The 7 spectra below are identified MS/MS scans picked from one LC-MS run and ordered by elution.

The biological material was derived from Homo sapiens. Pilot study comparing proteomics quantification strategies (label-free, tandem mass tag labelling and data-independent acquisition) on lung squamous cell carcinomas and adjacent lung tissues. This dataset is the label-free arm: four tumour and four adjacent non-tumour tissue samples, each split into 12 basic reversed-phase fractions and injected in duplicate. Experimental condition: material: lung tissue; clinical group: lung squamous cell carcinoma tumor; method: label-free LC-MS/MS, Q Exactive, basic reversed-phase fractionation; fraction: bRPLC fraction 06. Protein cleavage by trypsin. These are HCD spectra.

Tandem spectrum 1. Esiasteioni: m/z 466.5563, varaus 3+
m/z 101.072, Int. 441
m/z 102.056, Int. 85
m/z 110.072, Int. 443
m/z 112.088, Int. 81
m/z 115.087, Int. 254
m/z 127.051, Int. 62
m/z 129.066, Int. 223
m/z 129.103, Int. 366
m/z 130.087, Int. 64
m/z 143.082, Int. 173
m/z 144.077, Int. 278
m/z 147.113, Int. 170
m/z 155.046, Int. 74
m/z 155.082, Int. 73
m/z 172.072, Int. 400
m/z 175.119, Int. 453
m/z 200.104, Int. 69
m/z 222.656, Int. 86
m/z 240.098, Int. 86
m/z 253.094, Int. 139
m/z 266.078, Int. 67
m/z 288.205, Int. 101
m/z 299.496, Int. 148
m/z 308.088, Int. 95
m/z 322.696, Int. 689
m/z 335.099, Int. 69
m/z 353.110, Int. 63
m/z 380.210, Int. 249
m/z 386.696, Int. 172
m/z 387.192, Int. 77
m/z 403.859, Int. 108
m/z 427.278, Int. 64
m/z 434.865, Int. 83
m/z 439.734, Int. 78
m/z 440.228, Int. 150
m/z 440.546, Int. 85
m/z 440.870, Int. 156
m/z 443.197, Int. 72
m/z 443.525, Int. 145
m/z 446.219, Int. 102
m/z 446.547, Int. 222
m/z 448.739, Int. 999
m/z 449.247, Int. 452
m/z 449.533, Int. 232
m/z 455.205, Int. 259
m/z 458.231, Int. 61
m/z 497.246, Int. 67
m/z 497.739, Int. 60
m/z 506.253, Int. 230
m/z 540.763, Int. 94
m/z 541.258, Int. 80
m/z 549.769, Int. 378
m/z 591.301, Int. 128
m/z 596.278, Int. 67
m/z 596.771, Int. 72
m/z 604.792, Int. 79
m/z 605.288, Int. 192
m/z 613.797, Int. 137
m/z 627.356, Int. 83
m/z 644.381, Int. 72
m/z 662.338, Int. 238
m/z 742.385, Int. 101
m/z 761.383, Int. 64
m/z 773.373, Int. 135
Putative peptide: [Carbamyl]-QQSDHDAERLR
Estimated confidence: near certain
Could also be: none
Formula: C54H88N22O22; Explained intensity: 56%; Bond coverage: 9 of 10
Interpreted peaks: 101.072 imm. Q, 102.056 imm. E, 110.072 imm. H, 112.088 imm. R-NH3, 144.077 a1, 172.072 b1, 175.119 y1, 222.656 y3 2+, 253.094 internal-DH, 288.205 y2, 322.696 y5 2+, 380.210 y6 2+, 427.278 y3-NH3, 439.734 y7-H2O 2+, 440.228 y7-NH3 2+, 448.739 y7 2+, 497.246 y8-H2O 2+, 497.739 y8-NH3 2+, 506.253 y8 2+, 540.763 y9-H2O 2+, 541.258 y9-NH3 2+, 549.769 y9 2+, 604.792 y10-H2O 2+, 605.288 y10-NH3 2+, 613.797 y10 2+, 627.356 y5-NH3, 644.381 y5, 742.385 y6-NH3

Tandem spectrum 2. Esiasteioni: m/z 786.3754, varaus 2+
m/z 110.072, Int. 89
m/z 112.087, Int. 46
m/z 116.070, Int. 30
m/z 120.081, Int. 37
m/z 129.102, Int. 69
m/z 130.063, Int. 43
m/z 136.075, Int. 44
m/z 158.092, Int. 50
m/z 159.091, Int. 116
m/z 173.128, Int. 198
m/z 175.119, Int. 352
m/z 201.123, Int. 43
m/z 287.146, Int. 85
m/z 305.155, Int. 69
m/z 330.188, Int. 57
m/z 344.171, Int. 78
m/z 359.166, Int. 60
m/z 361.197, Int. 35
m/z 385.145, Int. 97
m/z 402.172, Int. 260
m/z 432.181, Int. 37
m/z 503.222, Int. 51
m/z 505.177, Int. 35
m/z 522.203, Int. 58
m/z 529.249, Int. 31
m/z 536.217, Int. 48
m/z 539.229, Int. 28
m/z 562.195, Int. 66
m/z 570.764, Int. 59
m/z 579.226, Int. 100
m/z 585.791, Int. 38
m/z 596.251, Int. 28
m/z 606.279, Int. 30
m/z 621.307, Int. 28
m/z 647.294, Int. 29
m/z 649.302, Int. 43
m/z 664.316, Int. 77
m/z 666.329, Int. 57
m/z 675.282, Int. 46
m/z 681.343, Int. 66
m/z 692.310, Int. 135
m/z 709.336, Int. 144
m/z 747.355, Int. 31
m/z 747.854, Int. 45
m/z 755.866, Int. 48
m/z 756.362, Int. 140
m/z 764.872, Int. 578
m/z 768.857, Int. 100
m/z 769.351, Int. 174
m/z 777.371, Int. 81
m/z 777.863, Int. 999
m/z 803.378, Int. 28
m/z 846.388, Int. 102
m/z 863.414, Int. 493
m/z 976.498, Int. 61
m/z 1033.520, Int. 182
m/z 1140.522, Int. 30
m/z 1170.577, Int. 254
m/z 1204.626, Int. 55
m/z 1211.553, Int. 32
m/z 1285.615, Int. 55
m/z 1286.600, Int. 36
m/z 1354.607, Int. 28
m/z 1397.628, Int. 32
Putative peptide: [Carbamyl]-SRDHGLPGYNAWR
Estimated confidence: near certain
Could also be: none
Formula: C68H98N24O20; Explained intensity: 65%; Bond coverage: 9 of 12
Interpreted peaks: 110.072 imm. H, 112.087 imm. R-NH3, 136.075 imm. Y, 158.092 y1-NH3, 159.091 imm. W, 175.119 y1, 287.146 b2, 344.171 y2-NH3, 361.197 y2, 385.145 b3-NH3, 402.172 b3, 503.222 internal-PGYNA, 522.203 b4-NH3, 529.249 y4-NH3, 539.229 b4, 570.764 b10 2+, 579.226 b5-NH3, 585.791 y10 2+, 596.251 b5, 606.279 b11 2+, 681.343 a6, 692.310 b6-NH3, 709.336 b6, 777.371 p-H2O 2+, 777.863 p-NH3 2+, 846.388 b8-NH3, 863.414 b8, 976.498 y8, 1033.520 y9, 1140.522 b10, 1170.577 y10, 1211.553 b11, 1285.615 y11, 1397.628 b12

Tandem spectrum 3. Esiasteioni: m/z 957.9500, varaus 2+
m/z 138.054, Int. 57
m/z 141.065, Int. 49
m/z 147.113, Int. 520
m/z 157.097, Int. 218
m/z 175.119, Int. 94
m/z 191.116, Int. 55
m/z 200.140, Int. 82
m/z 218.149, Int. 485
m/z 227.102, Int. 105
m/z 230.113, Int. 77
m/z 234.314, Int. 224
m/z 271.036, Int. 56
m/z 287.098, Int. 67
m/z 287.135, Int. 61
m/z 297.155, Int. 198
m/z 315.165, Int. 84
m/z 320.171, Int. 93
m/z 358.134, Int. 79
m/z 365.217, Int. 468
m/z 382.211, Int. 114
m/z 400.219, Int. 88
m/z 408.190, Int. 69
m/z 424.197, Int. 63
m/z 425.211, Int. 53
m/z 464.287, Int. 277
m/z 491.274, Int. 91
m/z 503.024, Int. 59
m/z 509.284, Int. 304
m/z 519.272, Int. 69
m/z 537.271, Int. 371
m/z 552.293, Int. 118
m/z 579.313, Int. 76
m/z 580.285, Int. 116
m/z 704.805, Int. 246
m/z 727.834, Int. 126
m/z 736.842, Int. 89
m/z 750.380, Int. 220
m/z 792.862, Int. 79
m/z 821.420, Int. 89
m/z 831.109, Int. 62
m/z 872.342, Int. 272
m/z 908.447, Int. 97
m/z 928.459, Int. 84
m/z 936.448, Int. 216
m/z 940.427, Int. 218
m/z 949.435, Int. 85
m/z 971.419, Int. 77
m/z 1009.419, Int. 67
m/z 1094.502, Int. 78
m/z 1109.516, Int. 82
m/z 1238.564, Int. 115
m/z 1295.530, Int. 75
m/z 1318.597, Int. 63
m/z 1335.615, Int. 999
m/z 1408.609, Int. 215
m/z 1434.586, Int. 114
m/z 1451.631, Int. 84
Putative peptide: [Carbamyl]-LGTQHPESNSAGNDVFAK
Estimated confidence: near certain
Could also be: none
Formula: C80H123N25O30; Explained intensity: 58%; Bond coverage: 14 of 17
Interpreted peaks: 147.113 y1, 157.097 b1, 200.140 y2-H2O, 218.149 y2, 227.102 internal-PE, 230.113 internal-TQ, 287.098 internal-GND, 287.135 internal-GTQ, 297.155 b3-H2O, 315.165 b3, 358.134 internal-AGND, 365.217 y3, 424.197 internal-GTQH, 425.211 b4-H2O, 464.287 y4, 579.313 y5, 580.285 b5, 727.834 y14-H2O 2+, 736.842 y14 2+, 750.380 y7, 821.420 y8, 908.447 y9, 949.435 p-NH3 2+, 1109.516 y11, 1238.564 y12, 1335.615 y13, 1434.586 b14-NH3, 1451.631 b14

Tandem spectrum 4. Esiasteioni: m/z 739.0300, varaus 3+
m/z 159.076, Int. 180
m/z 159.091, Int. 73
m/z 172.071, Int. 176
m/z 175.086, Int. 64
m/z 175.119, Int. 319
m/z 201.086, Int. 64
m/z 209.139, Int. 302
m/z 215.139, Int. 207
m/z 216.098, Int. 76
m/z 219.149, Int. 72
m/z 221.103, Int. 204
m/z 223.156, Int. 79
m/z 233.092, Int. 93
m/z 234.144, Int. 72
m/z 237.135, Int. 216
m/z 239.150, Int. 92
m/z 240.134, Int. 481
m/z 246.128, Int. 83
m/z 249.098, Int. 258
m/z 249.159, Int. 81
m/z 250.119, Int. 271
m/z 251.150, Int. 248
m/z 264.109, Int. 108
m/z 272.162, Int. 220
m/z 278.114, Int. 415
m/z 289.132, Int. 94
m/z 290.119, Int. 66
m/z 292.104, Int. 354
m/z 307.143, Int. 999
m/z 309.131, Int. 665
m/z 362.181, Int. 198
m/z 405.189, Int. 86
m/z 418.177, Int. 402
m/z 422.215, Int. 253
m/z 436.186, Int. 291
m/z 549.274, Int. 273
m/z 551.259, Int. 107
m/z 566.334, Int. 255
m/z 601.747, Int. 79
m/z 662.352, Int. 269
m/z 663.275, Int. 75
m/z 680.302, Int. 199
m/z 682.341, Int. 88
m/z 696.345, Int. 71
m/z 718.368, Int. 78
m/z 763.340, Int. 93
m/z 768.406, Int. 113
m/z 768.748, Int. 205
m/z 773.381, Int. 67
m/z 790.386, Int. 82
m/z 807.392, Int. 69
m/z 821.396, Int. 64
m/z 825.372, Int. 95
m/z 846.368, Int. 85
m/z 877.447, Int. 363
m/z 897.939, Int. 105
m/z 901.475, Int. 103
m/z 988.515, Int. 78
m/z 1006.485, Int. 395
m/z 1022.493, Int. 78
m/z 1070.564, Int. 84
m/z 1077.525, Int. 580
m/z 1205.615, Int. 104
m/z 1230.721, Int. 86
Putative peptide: [Carbamyl]-QHLEETTQKAESQLLEC[Carbamidomethyl]K
Estimated confidence: near certain
Could also be: none
Formula: C91H151N27O35S; Explained intensity: 54%; Bond coverage: 13 of 17
Interpreted peaks: 172.071 b1, 201.086 internal-AE, 216.098 internal-SQ, 223.156 internal-HL-CO, 251.150 internal-HL, 289.132 y2-H2O, 290.119 y2-NH3, 292.104 b2-NH3, 307.143 y2, 309.131 b2, 405.189 b3-NH3, 418.177 y3-H2O, 422.215 b3, 436.186 y3, 549.274 y4, 551.259 b4, 662.352 y5, 663.275 b5-NH3, 680.302 b5, 763.340 b6-H2O, 768.406 y13 2+, 773.381 y6-NH3, 877.447 y7, 1006.485 y8, 1022.493 y17 2+, 1077.525 y9, 1205.615 y10

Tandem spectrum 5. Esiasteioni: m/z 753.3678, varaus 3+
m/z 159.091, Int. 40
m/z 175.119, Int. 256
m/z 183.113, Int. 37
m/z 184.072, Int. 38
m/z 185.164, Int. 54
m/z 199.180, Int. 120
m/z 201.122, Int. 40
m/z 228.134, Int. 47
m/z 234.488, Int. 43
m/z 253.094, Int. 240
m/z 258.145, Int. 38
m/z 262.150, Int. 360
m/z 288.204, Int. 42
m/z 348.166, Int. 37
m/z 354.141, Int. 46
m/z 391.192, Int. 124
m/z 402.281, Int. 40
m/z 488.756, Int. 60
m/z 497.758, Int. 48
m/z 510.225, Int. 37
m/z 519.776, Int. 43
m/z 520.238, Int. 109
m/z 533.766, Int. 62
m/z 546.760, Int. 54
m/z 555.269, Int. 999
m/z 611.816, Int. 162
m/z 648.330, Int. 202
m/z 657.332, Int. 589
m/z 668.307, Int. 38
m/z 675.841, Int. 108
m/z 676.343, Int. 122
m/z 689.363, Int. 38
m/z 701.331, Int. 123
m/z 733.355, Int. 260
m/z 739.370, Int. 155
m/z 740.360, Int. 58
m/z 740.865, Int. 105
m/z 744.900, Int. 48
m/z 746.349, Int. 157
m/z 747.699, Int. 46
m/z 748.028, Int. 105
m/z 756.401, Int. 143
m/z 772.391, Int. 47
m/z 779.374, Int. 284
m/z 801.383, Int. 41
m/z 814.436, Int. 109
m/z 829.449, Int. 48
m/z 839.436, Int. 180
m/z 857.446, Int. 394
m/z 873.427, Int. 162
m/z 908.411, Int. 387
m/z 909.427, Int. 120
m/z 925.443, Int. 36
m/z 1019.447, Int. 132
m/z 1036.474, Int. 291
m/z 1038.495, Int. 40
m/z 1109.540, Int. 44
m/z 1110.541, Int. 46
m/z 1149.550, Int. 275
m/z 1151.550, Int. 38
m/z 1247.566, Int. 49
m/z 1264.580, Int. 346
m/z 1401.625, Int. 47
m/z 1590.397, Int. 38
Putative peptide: [Carbamyl]-LRGTADVTHDLQEMKEESR
Estimated confidence: near certain
Could also be: none
Formula: C91H152N30O35S; Explained intensity: 80%; Bond coverage: 13 of 18
Interpreted peaks: 175.119 y1, 183.113 internal-VT-H2O, 201.122 internal-VT, 253.094 internal-HD, 258.145 internal-KE, 262.150 y2, 354.141 internal-THD, 391.192 y3, 488.756 b9-H2O 2+, 497.758 b9 2+, 510.225 y8-NH3 2+, 520.238 y4, 546.760 b10-NH3 2+, 555.269 b10 2+, 611.816 b11 2+, 648.330 y5, 657.332 b6, 675.841 b12 2+, 676.343 b12 2+ iso1, 701.331 y11 2+, 739.370 b7-NH3, 740.360 b13 2+, 747.699 p-NH3 3+, 748.028 p-NH3 3+ iso1, 756.401 b7, 779.374 y6, 801.383 y13 2+, 829.449 a8, 839.436 b8-H2O, 857.446 b8, 908.411 y7, 925.443 b16-H2O 2+, 1019.447 y8-NH3, 1036.474 y8, 1109.540 b10, 1110.541 b10 iso1, 1149.550 y9, 1247.566 y10-NH3, 1264.580 y10, 1401.625 y11

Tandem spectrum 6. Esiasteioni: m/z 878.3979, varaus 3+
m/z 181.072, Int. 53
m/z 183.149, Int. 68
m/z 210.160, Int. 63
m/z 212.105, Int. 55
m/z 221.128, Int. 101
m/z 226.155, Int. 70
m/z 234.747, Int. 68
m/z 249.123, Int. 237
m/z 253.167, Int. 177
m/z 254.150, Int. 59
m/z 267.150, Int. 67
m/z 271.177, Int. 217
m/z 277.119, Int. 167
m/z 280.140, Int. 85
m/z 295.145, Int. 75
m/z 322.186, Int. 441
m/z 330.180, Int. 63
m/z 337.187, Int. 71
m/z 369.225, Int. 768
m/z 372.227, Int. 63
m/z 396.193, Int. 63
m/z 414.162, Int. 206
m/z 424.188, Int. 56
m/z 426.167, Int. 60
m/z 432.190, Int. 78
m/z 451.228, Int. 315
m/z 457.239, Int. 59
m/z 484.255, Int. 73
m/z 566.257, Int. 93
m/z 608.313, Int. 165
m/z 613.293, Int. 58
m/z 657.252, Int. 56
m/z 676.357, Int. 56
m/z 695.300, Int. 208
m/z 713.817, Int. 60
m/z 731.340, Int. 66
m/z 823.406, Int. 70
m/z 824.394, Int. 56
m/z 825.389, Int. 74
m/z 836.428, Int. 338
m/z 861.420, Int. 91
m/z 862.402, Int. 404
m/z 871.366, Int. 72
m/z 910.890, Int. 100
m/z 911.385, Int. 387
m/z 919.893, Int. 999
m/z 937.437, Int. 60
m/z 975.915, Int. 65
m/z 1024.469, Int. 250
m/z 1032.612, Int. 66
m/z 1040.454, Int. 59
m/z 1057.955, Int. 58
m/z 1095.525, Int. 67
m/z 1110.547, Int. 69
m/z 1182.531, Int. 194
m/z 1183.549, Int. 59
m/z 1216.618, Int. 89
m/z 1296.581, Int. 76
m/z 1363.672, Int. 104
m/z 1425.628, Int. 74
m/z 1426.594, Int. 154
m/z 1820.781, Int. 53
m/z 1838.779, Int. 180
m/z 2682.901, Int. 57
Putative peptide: [Carbamyl]-KVTFFEPGSGDENGTSNKEDEFR
Estimated confidence: near certain
Could also be: none
Formula: C112H165N31O43; Explained intensity: 57%; Bond coverage: 14 of 22
Interpreted peaks: 221.128 internal-TF-CO, 249.123 internal-TF, 253.167 b2-H2O, 254.150 b2-NH3, 267.150 internal-FF-CO, 271.177 b2, 277.119 internal-FE, 295.145 internal-FF, 322.186 y2, 330.180 internal-SNK, 372.227 b3, 396.193 internal-TFF, 414.162 internal-PGSGD, 424.188 internal-FFE, 451.228 y3, 566.257 y4, 695.300 y5, 871.366 y16 2+, 910.890 y17-H2O 2+, 911.385 y17-NH3 2+, 919.893 y17 2+, 937.437 y7, 1024.469 y8, 1057.955 y19 2+, 1182.531 y10, 1296.581 y11, 1425.628 y12, 1820.781 y17-H2O, 1838.779 y17

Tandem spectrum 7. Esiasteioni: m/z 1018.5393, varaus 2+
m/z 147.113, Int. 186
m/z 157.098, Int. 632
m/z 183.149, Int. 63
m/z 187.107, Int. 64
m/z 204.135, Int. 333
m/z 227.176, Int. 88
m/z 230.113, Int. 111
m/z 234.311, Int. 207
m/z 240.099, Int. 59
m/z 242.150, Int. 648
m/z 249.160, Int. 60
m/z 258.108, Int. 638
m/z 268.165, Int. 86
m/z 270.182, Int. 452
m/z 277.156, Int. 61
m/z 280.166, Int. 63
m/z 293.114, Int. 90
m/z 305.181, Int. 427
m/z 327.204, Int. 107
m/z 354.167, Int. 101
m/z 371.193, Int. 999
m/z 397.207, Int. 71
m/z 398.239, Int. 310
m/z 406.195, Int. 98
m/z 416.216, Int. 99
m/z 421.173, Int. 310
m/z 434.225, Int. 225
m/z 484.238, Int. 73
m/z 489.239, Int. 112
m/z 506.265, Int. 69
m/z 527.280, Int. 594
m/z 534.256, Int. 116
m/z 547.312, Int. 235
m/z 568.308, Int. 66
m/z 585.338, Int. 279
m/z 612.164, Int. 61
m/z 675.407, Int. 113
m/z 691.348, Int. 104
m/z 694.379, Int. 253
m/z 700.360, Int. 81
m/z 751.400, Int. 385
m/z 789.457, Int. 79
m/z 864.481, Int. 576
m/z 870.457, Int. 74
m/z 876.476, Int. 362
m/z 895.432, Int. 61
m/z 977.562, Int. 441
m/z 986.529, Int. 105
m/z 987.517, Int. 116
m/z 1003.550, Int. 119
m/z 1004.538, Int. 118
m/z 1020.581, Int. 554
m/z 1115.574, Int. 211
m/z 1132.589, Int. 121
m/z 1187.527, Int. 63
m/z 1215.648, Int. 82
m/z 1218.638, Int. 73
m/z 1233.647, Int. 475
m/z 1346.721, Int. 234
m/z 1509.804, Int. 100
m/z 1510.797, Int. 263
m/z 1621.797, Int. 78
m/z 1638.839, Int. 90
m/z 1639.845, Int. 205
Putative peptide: [Carbamyl]-ILQEYITQQSNKLETGK
Estimated confidence: near certain
Could also be: none
Formula: C88H146N24O31; Explained intensity: 66%; Bond coverage: 16 of 16
Interpreted peaks: 147.113 y1, 157.098 b1, 187.107 y2-NH3, 204.135 y2, 230.113 internal-TQ, 240.099 internal-QE-H2O, 242.150 internal-LQ, 249.160 internal-YI-CO, 258.108 internal-QE, 270.182 b2, 277.156 internal-YI, 293.114 internal-EY, 305.181 y3, 371.193 internal-LQE, 398.239 b3, 406.195 internal-EYI, 416.216 y4-H2O, 421.173 internal-QEY, 434.225 y4, 506.265 internal-YITQ, 527.280 b4, 534.256 internal-LQEY, 547.312 y5, 675.407 y6, 789.457 y7, 876.476 y8, 986.529 y9-H2O, 987.517 y9-NH3, 1004.538 y9, 1115.574 y10-NH3, 1132.589 y10, 1215.648 y11-H2O, 1233.647 y11, 1346.721 y12, 1509.804 y13, 1621.797 y14-NH3, 1638.839 y14